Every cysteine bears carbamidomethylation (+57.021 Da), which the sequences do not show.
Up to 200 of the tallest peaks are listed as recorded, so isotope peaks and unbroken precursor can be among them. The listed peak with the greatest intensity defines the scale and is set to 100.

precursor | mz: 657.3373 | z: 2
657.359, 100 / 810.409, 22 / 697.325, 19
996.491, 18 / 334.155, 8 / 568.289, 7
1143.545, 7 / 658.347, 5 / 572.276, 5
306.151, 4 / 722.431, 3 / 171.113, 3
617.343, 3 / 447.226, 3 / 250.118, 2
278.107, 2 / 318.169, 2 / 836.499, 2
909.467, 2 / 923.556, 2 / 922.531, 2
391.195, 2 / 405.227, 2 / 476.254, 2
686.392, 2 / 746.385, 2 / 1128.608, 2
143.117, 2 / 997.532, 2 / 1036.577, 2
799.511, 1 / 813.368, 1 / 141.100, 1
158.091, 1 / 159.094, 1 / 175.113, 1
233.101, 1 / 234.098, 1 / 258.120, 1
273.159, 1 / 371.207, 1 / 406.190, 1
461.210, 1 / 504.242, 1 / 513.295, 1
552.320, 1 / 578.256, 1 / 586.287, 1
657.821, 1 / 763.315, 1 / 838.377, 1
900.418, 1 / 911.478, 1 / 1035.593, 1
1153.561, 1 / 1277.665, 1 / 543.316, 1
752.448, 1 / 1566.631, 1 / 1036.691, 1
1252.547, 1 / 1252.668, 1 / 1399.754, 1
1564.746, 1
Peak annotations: 405.23 = y3 +VMR | 568.29 = y4 +Y | 697.33 = y5 +E | 810.41 = y6 +I | 996.49 = y7 +W | 1143.55 = y8 +F | 572.28 = y8²⁺ | 171.11 = b2 +AV | 617.34 = b5 +FWI | 746.39 = b6 +E | 158.09 = y1-NH3 | 143.12 = a2 | 334.16 = FW internal | 159.09 = immonium W
Ranked matches:
* AVFWIEYVMR: 98%
Elemental formula: C64H92N14O14S
Theoretical neutral mass: 1312.6638 Da
Precursor error: -2.9 ppm
Matched intensity: 37%
Backbone bonds with an ion: 6 of 9
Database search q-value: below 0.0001
Observed mass: 1312.660 Da

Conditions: Protease for the digest: trypsin.